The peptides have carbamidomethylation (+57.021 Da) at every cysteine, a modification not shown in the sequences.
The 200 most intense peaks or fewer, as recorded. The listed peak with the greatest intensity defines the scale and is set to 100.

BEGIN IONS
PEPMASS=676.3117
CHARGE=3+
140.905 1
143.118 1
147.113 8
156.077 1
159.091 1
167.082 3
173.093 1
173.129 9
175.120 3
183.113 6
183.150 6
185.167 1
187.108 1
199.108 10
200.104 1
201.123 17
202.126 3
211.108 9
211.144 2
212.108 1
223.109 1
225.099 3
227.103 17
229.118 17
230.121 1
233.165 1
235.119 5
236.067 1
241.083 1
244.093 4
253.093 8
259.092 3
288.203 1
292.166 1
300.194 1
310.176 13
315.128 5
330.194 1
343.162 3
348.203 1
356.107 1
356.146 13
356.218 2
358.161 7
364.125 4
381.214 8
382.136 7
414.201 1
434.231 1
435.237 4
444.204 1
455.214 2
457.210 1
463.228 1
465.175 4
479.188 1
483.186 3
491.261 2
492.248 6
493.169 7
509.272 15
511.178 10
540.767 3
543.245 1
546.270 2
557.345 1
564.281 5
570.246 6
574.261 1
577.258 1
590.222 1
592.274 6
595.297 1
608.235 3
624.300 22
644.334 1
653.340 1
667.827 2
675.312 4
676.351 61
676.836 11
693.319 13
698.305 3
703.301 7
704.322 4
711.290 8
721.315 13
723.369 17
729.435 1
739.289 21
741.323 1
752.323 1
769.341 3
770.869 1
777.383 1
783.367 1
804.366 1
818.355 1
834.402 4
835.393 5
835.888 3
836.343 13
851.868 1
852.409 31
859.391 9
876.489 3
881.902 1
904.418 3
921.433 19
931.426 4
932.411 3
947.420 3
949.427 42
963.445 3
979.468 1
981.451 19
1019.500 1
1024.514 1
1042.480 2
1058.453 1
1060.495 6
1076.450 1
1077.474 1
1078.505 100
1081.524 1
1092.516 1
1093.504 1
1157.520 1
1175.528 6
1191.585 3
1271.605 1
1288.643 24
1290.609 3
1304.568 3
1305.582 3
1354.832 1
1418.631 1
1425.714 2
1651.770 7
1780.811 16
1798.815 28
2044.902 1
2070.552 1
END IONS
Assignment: (fo)-TVEEDHPIPEEVDQAYK, 80% / T(fo)VEEDHPIPEEVDQAYK, 5%
Positional isomers that this scan does not fully resolve.
From protein: Plasma membrane ATPase (SMACR_02399, A0A8S8ZI81)
Residues: 485-501
Taxon: Sordaria macrospora
Assigned peaks (top candidate):
147.113: y1
183.150: internal PI-CO
199.108: internal PE-CO
200.104: internal QA
201.123: a2
202.126: a2 isotope
211.108: b2-H2O
211.144: internal PI
225.099: internal DH-CO
227.103: internal PE
229.118: b2
230.121: b2 isotope
235.119: internal HP
241.083: internal EE-H2O
244.093: internal DQ
253.093: internal DH
259.092: internal EE
292.166: y2-H2O
310.176: y2
315.128: internal DQA
343.162: internal VDQ
348.203: internal HPI
356.146: internal PEE
358.161: b3
364.125: internal EDH-H2O
381.214: y3
382.136: internal EDH
414.201: internal VDQA
455.214: internal PEEV
463.228: internal DHPI
479.188: internal EDHP
491.261: y4-H2O
492.248: y4-NH3
509.272: y4
511.178: internal EEDH
624.300: y5
693.319: b12-H2O 2+
711.290: a6
723.369: y6
739.289: b6
770.869: y13 2+
834.402: y7-H2O
835.393: y14 2+
835.888: y14 2+ isotope
836.343: b7
852.409: y7
921.433: a8
949.427: b8
963.445: y8-H2O
981.451: y8
1060.495: y9-H2O
1078.505: y9
1157.520: b10-H2O
1175.528: b10
1191.585: y10
1271.605: y11-NH3
1288.643: y11
1304.568: b11
1305.582: b11 isotope
1425.714: y12
1651.770: y14-H2O
1780.811: y15-H2O
1798.815: y15

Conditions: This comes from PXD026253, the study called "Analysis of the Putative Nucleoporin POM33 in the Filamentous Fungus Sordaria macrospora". The biological source of the sample is Sordaria macrospora. The study asks which proteins interact with the putative nucleoporin POM33 in Sordaria macrospora, and whether it anchors the STRIPAK complex. TagRFP-T pulldowns from a POM33-TagRFP-T complemented deletion strain were compared with a free TagRFP-T control strain, with three biological replicates in two independent experiments, followed by label-free quantification. Proteins were subjected to digestion with trypsin. Instrument of acquisition: Q Exactive HF. Fragment m/z values are singly charged equivalents where a charge could be assigned, and as recorded otherwise.